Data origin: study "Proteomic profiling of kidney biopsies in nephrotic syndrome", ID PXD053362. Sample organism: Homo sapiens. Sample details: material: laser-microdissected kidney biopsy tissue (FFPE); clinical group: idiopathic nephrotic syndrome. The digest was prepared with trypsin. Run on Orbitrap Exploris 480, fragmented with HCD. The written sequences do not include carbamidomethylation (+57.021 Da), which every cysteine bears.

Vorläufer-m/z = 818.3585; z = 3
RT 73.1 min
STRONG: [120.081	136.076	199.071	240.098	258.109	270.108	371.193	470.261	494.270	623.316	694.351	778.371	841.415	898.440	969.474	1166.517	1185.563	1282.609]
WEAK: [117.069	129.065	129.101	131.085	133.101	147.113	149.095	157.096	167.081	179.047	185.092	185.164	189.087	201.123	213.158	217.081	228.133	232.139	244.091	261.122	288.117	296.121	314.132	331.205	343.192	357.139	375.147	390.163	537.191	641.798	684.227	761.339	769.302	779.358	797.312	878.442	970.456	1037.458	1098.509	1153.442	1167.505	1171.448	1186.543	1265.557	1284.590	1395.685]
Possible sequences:
#1 DTASPYEM[Oxidation]M[Oxidation]LPSEAGFAEYVGR (confident)
Backbone bonds with an ion: 15 of 21 | Protein: Thiosulfate sulfurtransferase (TST, Q16762) | Protein's organism: Homo sapiens | Precursor neutral mass: 2452.054 Da | Order not fixed by the main ion series: D1-T2, P5-M9, G21-R22
Peak assignments: 120.081 = immonium F, 129.065 = int(AG), 129.101 = int(VG-CO), 136.076 = immonium Y, 157.096 = int(VG), 167.081 = int(SP-H2O), 185.092 = int(SP), 189.087 = a2, 199.071 = b2-H2O, 217.081 = b2, 232.139 = y2, 240.098 = int(EAG-H2O), 258.109 = int(EAG), 261.122 = int(PY), 270.108 = b3-H2O, 288.117 = b3, 296.121 = int(PSE-H2O), 314.132 = int(PSE), 331.205 = y3, 357.139 = b4-H2O, 375.147 = b4, 390.163 = int(PYE), 494.270 = y4, 623.316 = y5, 641.798 = y12++, 694.351 = y6, 797.312 = int(PYEM[Oxidation]M[Oxidation]L), 841.415 = y7, 898.440 = y8, 969.474 = y9, 1098.509 = y10, 1153.442 = b10-H2O, 1171.448 = b10, 1185.563 = y11, 1265.557 = y12-NH3, 1282.609 = y12, 1395.685 = y13